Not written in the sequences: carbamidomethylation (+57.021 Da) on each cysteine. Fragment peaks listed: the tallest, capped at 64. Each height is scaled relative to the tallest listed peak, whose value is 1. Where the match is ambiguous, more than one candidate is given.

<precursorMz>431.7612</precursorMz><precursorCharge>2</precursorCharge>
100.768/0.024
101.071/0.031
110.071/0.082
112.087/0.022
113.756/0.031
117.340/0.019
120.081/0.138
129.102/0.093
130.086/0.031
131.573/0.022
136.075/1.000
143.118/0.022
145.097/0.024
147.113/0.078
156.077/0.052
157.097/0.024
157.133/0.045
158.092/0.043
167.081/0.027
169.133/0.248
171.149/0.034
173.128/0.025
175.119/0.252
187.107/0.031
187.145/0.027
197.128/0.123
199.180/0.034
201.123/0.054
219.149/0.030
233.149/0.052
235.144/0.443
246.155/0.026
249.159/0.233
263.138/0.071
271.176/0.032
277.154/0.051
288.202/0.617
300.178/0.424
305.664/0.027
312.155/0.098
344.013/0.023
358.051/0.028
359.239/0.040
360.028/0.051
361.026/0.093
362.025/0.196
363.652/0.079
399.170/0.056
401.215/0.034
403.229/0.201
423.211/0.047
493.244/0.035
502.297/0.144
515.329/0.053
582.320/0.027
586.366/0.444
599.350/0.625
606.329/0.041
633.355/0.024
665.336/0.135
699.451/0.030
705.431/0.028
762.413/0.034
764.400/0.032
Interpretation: YIAGVLAR, 0.98
Mods: none | Molecular formula: C40H67N11O10 | Error: +0.7 ppm | Bond coverage: 6 of 7 | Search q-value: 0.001 | Source protein: DNA primase (dnaG, P9WNW1) | Protein positions: 575-582 | Observed mass: 861.508 Da | Residues whose order the peaks leave open: G4-V5
Fragment annotation:
175.12 y1
246.16 y2
359.24 y3
515.33 y5
586.37 y6
699.45 y7
277.15 b2
158.09 y1-NH3
599.35 b6-H2O
249.16 a2
112.09 Imm-R-NH3
136.08 Imm-Y

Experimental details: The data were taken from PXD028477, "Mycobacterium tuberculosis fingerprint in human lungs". The study's record names Homo sapiens and Mycobacterium tuberculosis H37Rv. Digested with trypsin. Spectra from Q Exactive HF-X.